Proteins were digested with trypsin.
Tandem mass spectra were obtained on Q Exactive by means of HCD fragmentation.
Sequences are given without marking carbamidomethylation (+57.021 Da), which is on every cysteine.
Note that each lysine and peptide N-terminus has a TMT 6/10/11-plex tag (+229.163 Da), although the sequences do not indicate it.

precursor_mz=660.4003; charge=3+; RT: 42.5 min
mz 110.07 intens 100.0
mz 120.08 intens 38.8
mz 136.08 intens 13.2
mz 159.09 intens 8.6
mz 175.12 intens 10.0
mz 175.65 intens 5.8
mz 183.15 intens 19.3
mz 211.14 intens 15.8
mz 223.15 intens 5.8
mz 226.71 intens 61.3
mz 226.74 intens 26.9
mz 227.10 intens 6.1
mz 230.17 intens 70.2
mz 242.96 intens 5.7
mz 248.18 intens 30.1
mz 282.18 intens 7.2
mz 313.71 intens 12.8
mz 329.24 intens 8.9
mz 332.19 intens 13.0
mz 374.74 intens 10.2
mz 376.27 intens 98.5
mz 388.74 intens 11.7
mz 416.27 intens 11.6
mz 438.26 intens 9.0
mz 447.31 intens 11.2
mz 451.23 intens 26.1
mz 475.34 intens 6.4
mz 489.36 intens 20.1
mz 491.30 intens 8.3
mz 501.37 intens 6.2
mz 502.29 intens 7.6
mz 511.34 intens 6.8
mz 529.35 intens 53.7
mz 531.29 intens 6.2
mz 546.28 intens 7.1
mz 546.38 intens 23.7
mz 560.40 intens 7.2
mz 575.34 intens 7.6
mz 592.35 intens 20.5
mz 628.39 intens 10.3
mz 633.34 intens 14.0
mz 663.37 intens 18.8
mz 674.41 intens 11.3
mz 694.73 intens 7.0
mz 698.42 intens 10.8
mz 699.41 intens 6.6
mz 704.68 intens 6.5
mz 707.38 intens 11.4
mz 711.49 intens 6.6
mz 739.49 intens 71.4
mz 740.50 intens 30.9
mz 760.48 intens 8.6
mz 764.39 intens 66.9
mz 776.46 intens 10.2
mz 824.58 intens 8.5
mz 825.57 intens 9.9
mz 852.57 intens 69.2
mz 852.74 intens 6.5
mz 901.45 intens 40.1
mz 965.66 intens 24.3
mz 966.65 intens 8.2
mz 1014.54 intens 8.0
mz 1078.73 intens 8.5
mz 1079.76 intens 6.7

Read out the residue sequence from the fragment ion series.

The precursor appears at m/z 660.4003 with charge 3+; its neutral mass is 1978.179 Da.

From the C-terminus, the y series, with water plus one proton (19.018) as its origin:
y1 376.27: +357.25 = K(+229.16)
y2 491.30: +115.03 = D
y3 592.35: +101.05 = T
y4 707.38: +115.03 = D
y5 764.39: +57.01 = G
y6 901.45: +137.06 = H
y7 1014.54: +113.09 = L/I
Whole peptide (MH+) minus the last y ion: 964.65 = a gap of unknown composition

In the b series, reading runs from the N-terminus and begins at a proton (1.007):
b1 329.24: +328.23 = V with the terminal +229.16
b2 416.27: +87.03 = S
b3 529.35: +113.08 = L/I
b5 739.49: +210.14 = a gap that fits L/I + P (order open)
b6 852.57: +113.08 = L/I
b7 965.66: +113.09 = L/I
b8 1078.73: +113.07 = L/I

The steps fix VSL{210.14}LLLHGDTDK, where a mass stands for residues that they leave open. L stands for leucine or isoleucine, which have the same mass.

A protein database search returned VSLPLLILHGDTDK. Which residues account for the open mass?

210.14 Da is PL, whose residues add up to 210.137.
The whole peptide comes to 1978.187 Da, against 1978.179 measured.

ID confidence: secure, 99%
Fragment ions:
immonium H 110.07
int. LP-CO 183.15
int. LP 211.14
whole tag 230.17
b1+ 329.24
y1+ 376.27
b2+ 416.27
y6++ 451.23
y2+ 491.30
b3-H2O+ 511.34
b3+ 529.35
y3+ 592.35
y4+ 707.38
a5+ 711.49
b5+ 739.49
b5+ iso1 740.50
y5+ 764.39
a6+ 824.58
b6+ 852.57
y6+ 901.45
b7+ 965.66
y7+ 1014.54
b8+ 1078.73